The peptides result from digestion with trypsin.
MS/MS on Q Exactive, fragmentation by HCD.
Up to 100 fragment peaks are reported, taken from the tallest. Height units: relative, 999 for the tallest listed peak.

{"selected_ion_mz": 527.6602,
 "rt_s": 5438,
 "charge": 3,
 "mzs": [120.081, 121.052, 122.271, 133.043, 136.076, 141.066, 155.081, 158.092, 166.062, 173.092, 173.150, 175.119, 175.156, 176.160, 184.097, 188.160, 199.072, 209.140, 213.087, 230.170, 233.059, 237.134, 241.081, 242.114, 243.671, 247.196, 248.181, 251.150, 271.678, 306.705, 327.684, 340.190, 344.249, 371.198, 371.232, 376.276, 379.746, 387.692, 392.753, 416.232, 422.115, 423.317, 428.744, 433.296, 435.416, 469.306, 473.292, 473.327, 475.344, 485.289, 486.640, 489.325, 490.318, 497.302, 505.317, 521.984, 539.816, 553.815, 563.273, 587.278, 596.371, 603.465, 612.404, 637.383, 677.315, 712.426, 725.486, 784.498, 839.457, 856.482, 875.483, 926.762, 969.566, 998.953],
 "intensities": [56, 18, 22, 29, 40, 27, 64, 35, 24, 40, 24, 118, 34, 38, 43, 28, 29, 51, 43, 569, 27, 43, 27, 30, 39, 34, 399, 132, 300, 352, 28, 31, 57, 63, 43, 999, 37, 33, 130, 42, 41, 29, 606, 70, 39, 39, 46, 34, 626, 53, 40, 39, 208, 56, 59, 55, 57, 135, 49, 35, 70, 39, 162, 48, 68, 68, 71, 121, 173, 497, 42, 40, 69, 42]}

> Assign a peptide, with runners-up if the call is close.
- [TMT6plex]-RQVQDLHVK[TMT6plex]	fairly high

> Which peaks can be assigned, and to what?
[(376.276, "y1"), (475.344, "y2"), (612.404, "y3"), (306.705, "y3 2+"), (725.486, "y4"), (371.232, "b4 2+"), (856.482, "b5"), (428.744, "b5 2+"), (969.566, "b6"), (485.289, "b6 2+"), (553.815, "b7 2+"), (497.302, "b2-NH3"), (596.371, "b3-NH3"), (839.457, "b5-NH3"), (521.984, "p-NH3 3+"), (209.140, "int HV-CO"), (237.134, "int HV"), (251.150, "int LH"), (230.170, "cleaved tag")]

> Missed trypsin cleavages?
1: after R1.

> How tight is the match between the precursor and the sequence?
+1.5 ppm, based on a calculated m/z of 527.6594.

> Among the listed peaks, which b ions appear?
b4, b5, b6 and b7.